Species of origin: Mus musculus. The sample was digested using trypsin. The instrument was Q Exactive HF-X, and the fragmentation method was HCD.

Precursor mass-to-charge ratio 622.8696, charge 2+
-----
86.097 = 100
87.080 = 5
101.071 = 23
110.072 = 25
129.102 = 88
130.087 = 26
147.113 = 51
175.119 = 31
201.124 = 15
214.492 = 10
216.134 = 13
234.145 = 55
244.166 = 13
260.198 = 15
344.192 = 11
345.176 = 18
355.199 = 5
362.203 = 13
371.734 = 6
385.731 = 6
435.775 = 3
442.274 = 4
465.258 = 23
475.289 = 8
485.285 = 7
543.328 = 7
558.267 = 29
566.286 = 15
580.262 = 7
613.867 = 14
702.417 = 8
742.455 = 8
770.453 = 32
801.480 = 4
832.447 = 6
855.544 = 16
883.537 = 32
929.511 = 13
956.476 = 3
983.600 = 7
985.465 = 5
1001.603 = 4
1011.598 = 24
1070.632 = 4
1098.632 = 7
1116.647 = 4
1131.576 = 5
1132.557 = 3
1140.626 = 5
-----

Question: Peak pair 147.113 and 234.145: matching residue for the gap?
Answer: The peaks are 87.032 apart, matching serine (S) with residue mass 87.032.

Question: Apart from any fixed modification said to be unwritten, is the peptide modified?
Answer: No, none to report.

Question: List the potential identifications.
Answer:
1. SRSIVGGLLQSK: 99%

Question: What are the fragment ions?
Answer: y1 +K = 147.113 | y2 +S = 234.145 | y3 +Q = 362.203 | y4 +L = 475.289 | y7 +GGL = 702.417 | y8 +V = 801.480 | y10 +SI = 1001.603 | b5 = 543.328 | b8 +GGL = 770.453 | b8^2+ = 385.731 | b9 +L = 883.537 | b9^2+ = 442.274 | b10 +Q = 1011.598 | b11 +S = 1098.632 | y1-18 = 129.102 | y1-17 = 130.087 | y2-18 = 216.134 | y3-18 = 344.192 | y3-17 = 345.176 | y10-18 = 983.600 | a8 = 742.455 | a9 = 855.544 | a11 = 1070.632 | precursor-18^2+ = 613.867 | int(SI) = 201.124 | imm. L/I = 86.097 | imm. Q = 101.071

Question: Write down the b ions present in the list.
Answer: b5, b8, b9, b10 and b11.

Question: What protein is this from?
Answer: Nuclear pore complex protein Nup98-Nup96 (Nup98, Q6PFD9), residues 1040 to 1051.